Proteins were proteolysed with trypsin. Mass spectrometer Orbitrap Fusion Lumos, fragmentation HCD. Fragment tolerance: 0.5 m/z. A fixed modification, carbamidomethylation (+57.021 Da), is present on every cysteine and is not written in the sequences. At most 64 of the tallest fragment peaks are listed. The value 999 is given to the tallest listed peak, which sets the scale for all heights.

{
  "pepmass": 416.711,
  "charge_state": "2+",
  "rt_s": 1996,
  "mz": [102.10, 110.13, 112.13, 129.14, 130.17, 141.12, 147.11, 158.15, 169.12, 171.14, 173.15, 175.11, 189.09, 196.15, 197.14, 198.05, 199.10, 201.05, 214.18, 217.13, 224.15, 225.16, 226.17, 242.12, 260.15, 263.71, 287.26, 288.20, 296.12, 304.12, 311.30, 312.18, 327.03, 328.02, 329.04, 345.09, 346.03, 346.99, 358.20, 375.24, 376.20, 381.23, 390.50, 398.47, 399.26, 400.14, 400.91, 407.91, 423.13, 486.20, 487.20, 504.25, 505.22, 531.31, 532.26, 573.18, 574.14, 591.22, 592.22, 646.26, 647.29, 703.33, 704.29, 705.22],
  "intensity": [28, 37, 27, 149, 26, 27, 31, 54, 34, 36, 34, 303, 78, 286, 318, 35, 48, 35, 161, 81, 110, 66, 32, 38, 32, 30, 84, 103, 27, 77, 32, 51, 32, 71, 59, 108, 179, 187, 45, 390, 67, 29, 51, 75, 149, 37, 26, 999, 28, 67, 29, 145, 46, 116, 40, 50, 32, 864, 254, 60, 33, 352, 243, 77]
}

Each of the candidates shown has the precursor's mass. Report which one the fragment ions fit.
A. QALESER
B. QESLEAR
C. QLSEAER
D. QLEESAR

C, that is, QLSEAER. Ion types: b and y; matched: 4 for A, 5 for B, 9 for C and 5 for D.

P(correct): 99%
Identified fragments: 175.11 = y1+; 214.18 = a2+; 224.15 = b2-H2O+; 242.12 = b2+; 287.26 = y5-H2O++ or y2-NH3+; 304.12 = y2+; 312.18 = b3-NH3+; 375.24 = y3+; 376.20 = y3+ iso1; 407.91 = prec-H2O++; 486.20 = y4-H2O+; 504.25 = y4+; 505.22 = y4+ iso1; 591.22 = y5+; 592.22 = y5+ iso1; 704.29 = y6+; 705.22 = y6+ iso1